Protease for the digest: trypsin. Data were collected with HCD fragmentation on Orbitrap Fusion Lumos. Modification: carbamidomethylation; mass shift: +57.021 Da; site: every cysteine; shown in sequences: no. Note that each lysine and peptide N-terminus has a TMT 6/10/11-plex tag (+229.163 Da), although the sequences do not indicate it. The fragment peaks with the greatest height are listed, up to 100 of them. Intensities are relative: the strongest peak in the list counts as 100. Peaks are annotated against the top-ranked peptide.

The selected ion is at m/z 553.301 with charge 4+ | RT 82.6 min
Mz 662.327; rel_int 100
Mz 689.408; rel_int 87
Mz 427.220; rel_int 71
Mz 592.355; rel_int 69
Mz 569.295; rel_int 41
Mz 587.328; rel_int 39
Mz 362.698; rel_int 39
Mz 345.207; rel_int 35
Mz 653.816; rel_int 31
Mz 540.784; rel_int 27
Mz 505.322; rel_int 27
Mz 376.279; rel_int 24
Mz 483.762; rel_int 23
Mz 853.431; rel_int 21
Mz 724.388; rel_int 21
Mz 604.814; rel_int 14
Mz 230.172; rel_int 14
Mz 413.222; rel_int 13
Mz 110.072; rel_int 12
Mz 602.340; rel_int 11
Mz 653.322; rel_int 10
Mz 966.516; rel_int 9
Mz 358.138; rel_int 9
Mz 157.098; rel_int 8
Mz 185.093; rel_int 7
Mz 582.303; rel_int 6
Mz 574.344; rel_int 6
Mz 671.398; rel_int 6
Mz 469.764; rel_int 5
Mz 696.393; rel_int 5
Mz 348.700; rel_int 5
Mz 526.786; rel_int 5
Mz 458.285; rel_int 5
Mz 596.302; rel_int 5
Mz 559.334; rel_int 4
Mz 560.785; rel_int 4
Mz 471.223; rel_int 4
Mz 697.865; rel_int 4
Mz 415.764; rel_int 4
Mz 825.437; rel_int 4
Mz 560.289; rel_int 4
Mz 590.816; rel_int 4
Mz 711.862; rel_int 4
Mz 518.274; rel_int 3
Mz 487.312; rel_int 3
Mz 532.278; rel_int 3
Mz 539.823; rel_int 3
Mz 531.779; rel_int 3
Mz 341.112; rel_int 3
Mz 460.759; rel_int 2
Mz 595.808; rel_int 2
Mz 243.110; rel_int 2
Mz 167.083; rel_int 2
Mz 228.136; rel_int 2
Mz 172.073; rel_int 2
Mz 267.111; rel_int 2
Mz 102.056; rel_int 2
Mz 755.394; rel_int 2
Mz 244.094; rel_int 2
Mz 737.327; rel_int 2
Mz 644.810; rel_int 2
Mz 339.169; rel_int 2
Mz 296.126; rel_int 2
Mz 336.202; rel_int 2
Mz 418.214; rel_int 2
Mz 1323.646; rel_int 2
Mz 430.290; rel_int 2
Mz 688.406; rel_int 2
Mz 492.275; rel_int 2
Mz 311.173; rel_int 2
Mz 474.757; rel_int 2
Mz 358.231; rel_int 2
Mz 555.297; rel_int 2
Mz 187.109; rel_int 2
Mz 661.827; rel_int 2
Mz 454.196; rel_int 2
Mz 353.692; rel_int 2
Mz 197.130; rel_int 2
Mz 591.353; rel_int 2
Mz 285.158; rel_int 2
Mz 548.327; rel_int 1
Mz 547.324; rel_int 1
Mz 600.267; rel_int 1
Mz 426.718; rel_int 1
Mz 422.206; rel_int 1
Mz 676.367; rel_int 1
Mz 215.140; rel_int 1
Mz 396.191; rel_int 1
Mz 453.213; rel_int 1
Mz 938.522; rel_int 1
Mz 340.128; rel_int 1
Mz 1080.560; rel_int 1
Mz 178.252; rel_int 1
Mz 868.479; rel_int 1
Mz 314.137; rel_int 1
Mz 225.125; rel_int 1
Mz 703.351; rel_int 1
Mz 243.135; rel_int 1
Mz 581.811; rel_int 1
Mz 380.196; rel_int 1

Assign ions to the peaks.
| m/z | ion |
|---|---|
| 376.28 | y1 |
| 505.32 | y2 |
| 592.36 | y3 |
| 689.41 | y4 |
| 345.21 | y4++ |
| 458.29 | b2 |
| 587.33 | b3 |
| 724.39 | b4 |
| 362.70 | b4++ |
| 853.43 | b5 |
| 427.22 | b5++ |
| 966.52 | b6 |
| 483.76 | b6++ |
| 1080.56 | b7 |
| 540.78 | b7++ |
| 569.30 | b8++ |
| 604.81 | b9++ |
| 1323.65 | b10 |
| 662.33 | b10++ |
| 711.86 | b11++ |
| 487.31 | y2-H2O |
| 574.34 | y3-H2O |
| 671.40 | y4-H2O |
| 336.20 | y4-H2O++ |
| 353.69 | b4-H2O++ |
| 418.21 | b5-H2O++ |
| 474.76 | b6-H2O++ |
| 531.78 | b7-H2O++ |
| 560.29 | b8-H2O++ |
| 560.79 | b8-NH3++ |
| 595.81 | b9-H2O++ |
| 596.30 | b9-NH3++ |
| 653.32 | b10-H2O++ |
| 653.82 | b10-NH3++ |
| 703.35 | b11-NH3++ |
| 430.29 | a2 |
| 559.33 | a3 |
| 696.39 | a4 |
| 825.44 | a5 |
| 938.52 | a6 |
| 157.10 | internal PS-CO |
| 167.08 | internal PS-H2O |
| 172.07 | internal NG |
| 185.09 | internal PS |
| 197.13 | internal VP |
| 215.14 | internal LE-CO |
| 225.13 | internal LE-H2O |
| 228.14 | internal LN |
| 243.11 | internal NGA |
| 243.14 | internal LE |
| 244.09 | internal GAD |
| 267.11 | internal EH |
| 285.16 | internal LNG |
| 296.13 | internal PSE-H2O |
| 314.14 | internal PSE |
| 358.14 | internal NGAD |
| 380.20 | internal LEH |
| 102.06 | immonium E |
| 110.07 | immonium H |
| 230.17 | tag ion |
| 532.28 | b7-H2O++ iso1 |

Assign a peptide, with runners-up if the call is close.
DLEHELNGADVVPSEK 99%
Another precursor seems to contribute: QPNGELLETTIGR (3+, m/z 552.98): y5 547.32, y6 676.37, b5 755.39, b6 868.48